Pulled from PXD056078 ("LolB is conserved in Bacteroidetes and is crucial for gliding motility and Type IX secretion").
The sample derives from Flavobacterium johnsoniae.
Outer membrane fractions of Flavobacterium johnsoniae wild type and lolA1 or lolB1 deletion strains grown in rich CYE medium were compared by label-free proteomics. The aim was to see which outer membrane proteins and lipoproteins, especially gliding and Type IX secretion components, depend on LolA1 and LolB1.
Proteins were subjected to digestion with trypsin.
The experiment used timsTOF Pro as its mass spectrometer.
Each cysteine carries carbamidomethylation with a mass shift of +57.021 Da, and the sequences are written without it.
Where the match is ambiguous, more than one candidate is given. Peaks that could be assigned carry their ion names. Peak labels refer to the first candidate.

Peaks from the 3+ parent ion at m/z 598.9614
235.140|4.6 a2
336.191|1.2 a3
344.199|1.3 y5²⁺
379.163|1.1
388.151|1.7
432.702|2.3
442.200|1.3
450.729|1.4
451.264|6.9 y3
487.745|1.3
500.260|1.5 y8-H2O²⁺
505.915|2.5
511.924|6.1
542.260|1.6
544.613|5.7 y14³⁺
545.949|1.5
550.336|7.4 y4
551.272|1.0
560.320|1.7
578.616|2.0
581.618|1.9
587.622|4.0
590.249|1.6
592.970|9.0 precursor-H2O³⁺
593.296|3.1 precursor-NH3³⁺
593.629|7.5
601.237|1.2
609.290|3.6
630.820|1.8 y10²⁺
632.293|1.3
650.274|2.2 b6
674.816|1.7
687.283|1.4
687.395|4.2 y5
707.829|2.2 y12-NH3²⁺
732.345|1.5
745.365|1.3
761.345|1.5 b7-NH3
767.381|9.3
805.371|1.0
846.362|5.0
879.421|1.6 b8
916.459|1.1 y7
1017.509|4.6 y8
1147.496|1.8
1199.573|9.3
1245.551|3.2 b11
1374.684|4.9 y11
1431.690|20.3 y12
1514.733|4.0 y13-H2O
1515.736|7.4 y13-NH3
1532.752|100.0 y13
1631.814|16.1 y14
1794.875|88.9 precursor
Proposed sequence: YVTGNDKTNDHVIYR (99%)
Calculated monoisotopic mass: 1793.8697 Da | Precursor mass error: -4.1 ppm | Share of listed intensity explained: 79% | Cleavages seen: 11 of 14 | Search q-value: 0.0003 | Measured neutral mass: 1793.862 Da | Order not fixed by the main ion series: N9-D10, I13-R15